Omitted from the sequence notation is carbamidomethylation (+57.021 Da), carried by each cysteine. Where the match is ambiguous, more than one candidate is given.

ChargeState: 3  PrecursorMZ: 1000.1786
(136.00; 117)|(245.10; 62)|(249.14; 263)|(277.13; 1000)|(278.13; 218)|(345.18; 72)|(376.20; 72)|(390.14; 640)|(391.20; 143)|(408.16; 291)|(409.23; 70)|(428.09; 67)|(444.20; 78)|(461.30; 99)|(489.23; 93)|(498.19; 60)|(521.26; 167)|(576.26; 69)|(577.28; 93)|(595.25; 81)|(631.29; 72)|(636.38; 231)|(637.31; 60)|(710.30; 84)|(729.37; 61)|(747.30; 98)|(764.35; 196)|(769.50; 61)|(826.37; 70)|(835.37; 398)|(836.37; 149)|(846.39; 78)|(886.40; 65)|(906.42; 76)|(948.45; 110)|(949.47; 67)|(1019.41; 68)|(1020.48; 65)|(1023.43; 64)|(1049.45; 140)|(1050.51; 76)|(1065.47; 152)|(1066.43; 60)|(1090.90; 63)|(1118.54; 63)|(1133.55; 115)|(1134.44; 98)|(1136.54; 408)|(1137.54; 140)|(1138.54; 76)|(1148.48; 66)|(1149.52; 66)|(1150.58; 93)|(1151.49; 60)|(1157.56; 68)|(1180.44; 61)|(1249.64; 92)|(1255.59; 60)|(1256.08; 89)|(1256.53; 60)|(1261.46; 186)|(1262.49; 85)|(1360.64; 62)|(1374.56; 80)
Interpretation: LYLVPVPDHSSADLNQLSTIAQDICTK
Probability: 99%
Formula: C131H212N34O44S | Precursor error: +0.7 ppm | Intensity explained: 64% | Cleavages seen: 13 of 26 | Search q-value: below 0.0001 | Protein match: tetrahydrofolate synthase (Tery_1603, Q115E2) | Organism: Trichodesmium erythraeum | Neutral mass: 2997.514 Da | Order taken from the database: L1-Y2, P5-V6, P7-Q16, C25-K27
Ion assignments:
ion	m/z
y3	408.16
y4	521.26
y5	636.38
y6	764.35
y7	835.37
y8	948.45
y9	1049.45
y10	1136.54
y11	1249.64
y21 2+	1157.56
y23 2+	1256.08
b2	277.13
b3	390.14
b4	489.23
y6-NH3	747.30
y12-NH3	1360.64
y21-H2O 2+	1148.48
a2	249.14
a4	461.30
Imm-Y	136.00
b3 isotope	391.20
y3 isotope	409.23
y5 isotope	637.31
y7 isotope	836.37
y8 isotope	949.47
y9 isotope	1050.51
y10 isotope	1137.54

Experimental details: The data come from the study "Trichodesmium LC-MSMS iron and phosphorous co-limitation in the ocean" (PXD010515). The material is from Trichodesmium erythraeum IMS101. Recorded for this sample: strain: IMS101. Digestion of the proteins employed trypsin. Source instrument: Orbitrap Fusion. Low-resolution MS/MS; allow 0.5 m/z on fragment masses.